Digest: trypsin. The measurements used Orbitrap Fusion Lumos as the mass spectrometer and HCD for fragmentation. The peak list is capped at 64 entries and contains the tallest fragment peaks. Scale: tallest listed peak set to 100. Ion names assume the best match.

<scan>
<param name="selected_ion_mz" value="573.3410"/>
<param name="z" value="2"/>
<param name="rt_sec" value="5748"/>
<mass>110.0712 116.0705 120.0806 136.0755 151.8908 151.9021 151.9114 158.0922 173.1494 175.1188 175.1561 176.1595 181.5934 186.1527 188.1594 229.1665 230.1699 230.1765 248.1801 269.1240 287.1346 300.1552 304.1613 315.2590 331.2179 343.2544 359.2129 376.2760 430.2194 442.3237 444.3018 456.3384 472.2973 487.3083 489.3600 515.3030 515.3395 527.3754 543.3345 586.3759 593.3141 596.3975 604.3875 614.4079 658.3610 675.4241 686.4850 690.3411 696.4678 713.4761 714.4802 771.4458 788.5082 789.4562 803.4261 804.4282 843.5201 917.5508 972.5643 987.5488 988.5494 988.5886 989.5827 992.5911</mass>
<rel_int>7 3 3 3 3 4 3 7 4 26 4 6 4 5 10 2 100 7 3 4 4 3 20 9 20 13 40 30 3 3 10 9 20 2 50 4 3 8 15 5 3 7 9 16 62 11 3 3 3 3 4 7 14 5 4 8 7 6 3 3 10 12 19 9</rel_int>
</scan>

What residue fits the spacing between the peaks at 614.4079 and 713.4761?
Between the peaks lies a gap of 99.0682, matching valine (V), for which the residue mass is 99.0684.

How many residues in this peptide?
The peptide has 8 residues.

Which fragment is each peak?
175.1188: y1
304.1613: y2
690.3411: y6
803.4261: y7
343.2544: b1
456.3384: b2
527.3754: b3
614.4079: b4
713.4761: b5
158.0922: y1-NH3
287.1346: y2-NH3
596.3975: b4-H2O
315.2590: a1
230.1699: cleaved tag

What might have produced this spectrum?
(tmt)-LLASVEER (99%)

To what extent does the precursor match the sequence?
Computed m/z 573.3400, giving +1.7 ppm error.

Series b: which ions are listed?
b1, b2, b3, b4 and b5.

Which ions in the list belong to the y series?
y1, y2, y6 and y7.

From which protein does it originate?
EMILIN-1 (EMILIN1, A0A8D1N8G0), residues 608 to 615 (not unique: other genes encoding it, 3).